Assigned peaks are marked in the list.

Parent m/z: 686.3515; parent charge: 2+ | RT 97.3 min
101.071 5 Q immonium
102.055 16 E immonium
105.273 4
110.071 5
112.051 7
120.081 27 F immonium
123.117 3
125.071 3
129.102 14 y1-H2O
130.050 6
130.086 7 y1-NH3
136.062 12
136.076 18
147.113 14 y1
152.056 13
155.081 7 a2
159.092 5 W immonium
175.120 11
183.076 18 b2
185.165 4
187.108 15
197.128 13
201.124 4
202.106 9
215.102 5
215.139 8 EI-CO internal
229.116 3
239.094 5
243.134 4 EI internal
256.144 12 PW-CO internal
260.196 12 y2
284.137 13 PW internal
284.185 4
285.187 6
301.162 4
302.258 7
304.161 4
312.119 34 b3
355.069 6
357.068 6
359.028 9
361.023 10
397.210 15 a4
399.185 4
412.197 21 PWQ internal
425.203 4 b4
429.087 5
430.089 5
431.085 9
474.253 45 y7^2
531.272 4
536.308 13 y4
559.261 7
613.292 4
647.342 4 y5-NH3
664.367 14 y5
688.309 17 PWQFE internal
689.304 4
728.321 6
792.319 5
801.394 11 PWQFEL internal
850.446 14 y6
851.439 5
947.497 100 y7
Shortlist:
1. (pyro)-QAEIPWQFELK, almost certain
Modifications: cyclisation to pyroglutamate on the N-terminus
Elemental formula: C66H94N14O18
Cleavages seen: 8 of 10
Protein: Uncharacterized protein (Esi_0018_0041, D7FNH0)
Position in protein: 125-135
Neutral mass: 1370.688 Da

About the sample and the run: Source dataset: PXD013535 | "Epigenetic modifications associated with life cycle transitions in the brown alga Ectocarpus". The material is from Ectocarpus siliculosus. The digestion used trypsin. Instrument used: Q Exactive HF-X. Fragmentation used: HCD.